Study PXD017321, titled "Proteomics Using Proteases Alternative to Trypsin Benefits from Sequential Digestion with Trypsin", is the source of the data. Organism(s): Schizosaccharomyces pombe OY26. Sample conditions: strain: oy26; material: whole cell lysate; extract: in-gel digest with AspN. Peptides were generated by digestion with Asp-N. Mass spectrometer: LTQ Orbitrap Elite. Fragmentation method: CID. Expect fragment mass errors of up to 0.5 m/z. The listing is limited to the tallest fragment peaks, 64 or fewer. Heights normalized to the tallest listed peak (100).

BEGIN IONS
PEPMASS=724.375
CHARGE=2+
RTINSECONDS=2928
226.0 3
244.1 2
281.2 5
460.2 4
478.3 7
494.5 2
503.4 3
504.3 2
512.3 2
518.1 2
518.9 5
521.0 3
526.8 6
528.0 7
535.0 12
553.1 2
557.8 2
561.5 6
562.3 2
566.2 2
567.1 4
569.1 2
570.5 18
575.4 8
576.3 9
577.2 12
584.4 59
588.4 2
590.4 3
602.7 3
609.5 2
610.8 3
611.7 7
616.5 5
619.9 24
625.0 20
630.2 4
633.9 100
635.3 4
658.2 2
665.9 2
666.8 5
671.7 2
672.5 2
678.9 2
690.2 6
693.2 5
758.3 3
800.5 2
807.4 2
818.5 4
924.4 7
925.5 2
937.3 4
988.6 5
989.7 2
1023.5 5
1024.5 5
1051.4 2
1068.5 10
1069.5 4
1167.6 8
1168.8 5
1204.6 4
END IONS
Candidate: DKTDTEKHIVVY
How sure: 99%
Runners-up: none in contention
Formula: C64H102N16O22
Calculated mass: 1446.7355 Da
Intensity explained: 55%
Protein's organism: Schizosaccharomyces pombe
Stretches of unproven order: D1-K2, T3-D4, T5-E6, H8-I9
Annotated peaks: b2-H2O = 226.0, b2 = 244.1, y2 = 281.2, b4 = 460.2, b9++ = 535.0, b10++ = 584.4, b11-H2O++ = 625.0, y5 = 630.2, b11++ = 633.9, b6 = 690.2, b7 = 818.5, b8-H2O = 937.3, y8 = 988.6, y8 13C = 989.7, b9 = 1068.5, b9 13C = 1069.5, b10 = 1167.6, y10 = 1204.6